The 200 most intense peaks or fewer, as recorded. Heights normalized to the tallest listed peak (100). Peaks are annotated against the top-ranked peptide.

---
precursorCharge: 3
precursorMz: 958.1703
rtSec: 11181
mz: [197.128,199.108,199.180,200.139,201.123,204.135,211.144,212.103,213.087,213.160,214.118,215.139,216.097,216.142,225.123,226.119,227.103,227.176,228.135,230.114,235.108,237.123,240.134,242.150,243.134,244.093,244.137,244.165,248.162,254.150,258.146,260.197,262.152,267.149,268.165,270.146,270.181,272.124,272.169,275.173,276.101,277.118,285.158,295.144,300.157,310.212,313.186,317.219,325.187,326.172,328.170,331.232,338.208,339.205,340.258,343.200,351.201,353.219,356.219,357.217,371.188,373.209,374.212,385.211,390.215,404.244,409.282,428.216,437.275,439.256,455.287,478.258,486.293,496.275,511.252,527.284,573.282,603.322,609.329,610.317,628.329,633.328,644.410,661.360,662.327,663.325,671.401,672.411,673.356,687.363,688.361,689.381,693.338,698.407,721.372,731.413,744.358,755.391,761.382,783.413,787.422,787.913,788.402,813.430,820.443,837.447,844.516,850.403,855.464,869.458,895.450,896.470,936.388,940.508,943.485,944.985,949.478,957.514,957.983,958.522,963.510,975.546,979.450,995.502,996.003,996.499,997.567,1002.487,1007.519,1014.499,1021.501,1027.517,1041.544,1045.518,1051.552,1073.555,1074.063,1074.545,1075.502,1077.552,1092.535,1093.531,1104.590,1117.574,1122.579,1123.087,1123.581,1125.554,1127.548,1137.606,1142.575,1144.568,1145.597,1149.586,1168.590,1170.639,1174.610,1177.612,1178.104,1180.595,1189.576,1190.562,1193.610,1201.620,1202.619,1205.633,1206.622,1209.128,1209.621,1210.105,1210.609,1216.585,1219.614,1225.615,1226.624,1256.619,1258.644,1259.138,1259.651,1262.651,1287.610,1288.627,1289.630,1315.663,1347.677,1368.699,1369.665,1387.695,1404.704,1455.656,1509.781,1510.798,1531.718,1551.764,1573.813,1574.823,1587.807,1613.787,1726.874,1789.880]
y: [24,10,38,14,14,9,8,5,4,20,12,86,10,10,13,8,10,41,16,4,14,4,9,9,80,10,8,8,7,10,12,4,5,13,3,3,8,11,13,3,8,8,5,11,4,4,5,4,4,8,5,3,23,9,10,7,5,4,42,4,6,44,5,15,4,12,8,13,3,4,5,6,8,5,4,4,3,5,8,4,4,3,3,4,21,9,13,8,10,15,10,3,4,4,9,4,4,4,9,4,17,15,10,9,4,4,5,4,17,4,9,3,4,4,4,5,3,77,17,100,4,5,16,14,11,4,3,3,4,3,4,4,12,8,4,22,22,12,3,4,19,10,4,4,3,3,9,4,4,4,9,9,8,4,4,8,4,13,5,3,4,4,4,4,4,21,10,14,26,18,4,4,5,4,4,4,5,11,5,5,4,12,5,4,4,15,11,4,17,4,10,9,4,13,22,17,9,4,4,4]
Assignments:
ion	m/z
y3	373.209
y4	486.293
y5	633.328
y6	761.382
y8	1007.519
y9	1144.568
y12²⁺	787.913
y19²⁺	1123.581
y21²⁺	1209.621
y22²⁺	1259.138
y23²⁺	1315.663
b2	243.134
b3	356.219
b4	455.287
y2-H2O	258.146
y6-NH3	744.358
y9-NH3	1127.548
y12-CH4SO	1510.798
y14-CH4SO	1726.874
y21-CH4SO²⁺	1177.612
b2-H2O	225.123
b3-H2O	338.208
b4-H2O	437.275
b6-H2O	609.329
a2	215.139
LVG internal	270.181
VGD internal	272.124
LVGD internal	385.211
a2 isotope	216.142
b2 isotope	244.137
y3 isotope	374.212
y21-CH4SO²⁺ isotope	1178.104
y22²⁺ isotope	1259.651
Leading candidate: EILVGDVGVTVTDPFK(cm)HFVQM(ox)LPEK
Reliability: speculative
Observed mass: 2871.489 Da

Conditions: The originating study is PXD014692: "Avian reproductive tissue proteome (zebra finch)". organism=Taeniopygia guttata. The peptides come from proteins digested with trypsin. Recorded with HCD fragmentation (instrument: Q Exactive).